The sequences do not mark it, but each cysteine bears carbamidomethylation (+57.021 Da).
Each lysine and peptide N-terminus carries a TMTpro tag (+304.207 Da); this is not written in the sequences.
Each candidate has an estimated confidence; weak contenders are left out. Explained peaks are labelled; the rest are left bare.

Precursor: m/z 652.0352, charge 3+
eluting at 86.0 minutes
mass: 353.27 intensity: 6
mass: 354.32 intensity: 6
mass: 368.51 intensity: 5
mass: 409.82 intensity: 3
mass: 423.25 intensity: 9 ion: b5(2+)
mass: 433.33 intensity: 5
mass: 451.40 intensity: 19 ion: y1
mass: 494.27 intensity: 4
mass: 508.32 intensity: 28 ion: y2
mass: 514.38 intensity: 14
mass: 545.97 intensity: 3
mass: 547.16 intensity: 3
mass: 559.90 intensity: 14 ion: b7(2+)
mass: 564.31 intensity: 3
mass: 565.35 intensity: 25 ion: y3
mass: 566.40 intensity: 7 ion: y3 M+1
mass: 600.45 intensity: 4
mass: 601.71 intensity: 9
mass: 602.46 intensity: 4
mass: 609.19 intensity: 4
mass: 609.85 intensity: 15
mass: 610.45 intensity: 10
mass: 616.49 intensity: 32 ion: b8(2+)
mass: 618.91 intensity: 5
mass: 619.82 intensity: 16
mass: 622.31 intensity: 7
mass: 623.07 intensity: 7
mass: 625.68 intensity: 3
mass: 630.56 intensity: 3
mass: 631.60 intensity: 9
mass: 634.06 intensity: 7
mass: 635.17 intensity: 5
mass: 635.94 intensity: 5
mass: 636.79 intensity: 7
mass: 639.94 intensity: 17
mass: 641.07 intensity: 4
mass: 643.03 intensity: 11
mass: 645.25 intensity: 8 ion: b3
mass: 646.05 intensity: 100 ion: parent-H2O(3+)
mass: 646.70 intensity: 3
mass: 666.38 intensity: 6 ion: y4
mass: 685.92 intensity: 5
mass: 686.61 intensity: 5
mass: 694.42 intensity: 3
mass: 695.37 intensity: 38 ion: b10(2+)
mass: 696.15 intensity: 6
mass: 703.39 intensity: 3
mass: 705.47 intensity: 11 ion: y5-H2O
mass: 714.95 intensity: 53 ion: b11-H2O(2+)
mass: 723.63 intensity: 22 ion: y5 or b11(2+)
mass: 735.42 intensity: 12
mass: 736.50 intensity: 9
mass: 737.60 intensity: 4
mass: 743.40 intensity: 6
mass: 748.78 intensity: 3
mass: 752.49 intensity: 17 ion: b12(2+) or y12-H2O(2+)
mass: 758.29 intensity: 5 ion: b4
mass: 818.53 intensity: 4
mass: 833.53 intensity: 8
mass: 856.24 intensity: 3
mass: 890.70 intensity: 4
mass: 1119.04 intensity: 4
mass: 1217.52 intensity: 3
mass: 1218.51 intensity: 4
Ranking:
1. QPDISCILGTGGK [firm, 99%]
Mods: only the fixed ones
Molecular formula: C72[13C]14H146N18[15N]4O26S
Share of listed intensity explained: 57%
Backbone bonds with an ion: 9 of 12
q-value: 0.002
Species: Homo sapiens
Order not shown by the fragments: Q1-D3, C6-I7

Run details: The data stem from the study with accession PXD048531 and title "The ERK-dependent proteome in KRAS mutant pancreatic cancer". Sample origin: Homo sapiens. The study maps ERK-dependent protein and phosphosite changes in KRAS mutant pancreatic cancer cell lines treated with the selective ERK1/2 inhibitor SCH772984 or DMSO for 1 and 24 h. Each cell line forms one TMTpro 16-plex set (quadruplicates per condition and time), fractionated by high-pH reversed phase and analysed for global proteome and Fe-NTA/TiO2-enriched phosphoproteome. The peptides come from proteins digested with trypsin. These are CID spectra acquired on Orbitrap Fusion Lumos. Low-resolution MS/MS; allow 0.5 m/z on fragment masses.